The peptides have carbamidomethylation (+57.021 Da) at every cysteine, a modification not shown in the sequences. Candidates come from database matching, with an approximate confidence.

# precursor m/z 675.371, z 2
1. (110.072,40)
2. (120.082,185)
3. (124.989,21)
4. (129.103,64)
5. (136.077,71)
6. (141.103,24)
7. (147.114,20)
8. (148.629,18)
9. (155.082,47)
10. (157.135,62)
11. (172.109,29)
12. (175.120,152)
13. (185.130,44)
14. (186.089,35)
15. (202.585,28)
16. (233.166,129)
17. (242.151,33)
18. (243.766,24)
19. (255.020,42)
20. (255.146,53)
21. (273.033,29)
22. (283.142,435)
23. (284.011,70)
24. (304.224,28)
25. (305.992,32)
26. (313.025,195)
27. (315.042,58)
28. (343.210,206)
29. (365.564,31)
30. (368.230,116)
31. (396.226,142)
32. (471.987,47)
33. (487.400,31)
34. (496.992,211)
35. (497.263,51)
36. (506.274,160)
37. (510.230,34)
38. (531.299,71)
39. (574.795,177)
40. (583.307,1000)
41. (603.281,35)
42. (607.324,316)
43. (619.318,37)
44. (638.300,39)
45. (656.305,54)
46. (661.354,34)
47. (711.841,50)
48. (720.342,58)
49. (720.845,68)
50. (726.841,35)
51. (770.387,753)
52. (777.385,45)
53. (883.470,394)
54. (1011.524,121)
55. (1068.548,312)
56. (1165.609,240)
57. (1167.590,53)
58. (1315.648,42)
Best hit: LAPGQLYTYPAR
Estimated probability: 75%
Not ruled out: LAPGQIYTYPAR (25%)
Measured neutral mass: 1348.727 Da
Identified fragments (first sequence): 175.120 [y1] | 343.210 [y3] | 506.274 [y4] | 607.324 [y5] | 770.387 [y6] | 883.470 [y7] | 1011.524 [y8] | 1068.548 [y9] | 1165.609 [y10] | 583.307 [y10++] | 185.130 [b2] | 497.263 [y8-H2O++] | 574.795 [y10-NH3++] | 157.135 [a2] | 155.082 [int PG] | 186.089 [int GQ] | 242.151 [int QL] | 283.142 [int PGQ] | 396.226 [int PGQL] | 136.077 [imm Y]

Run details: The sample was sourced from Homo sapiens. Peptides were fragmented with HCD.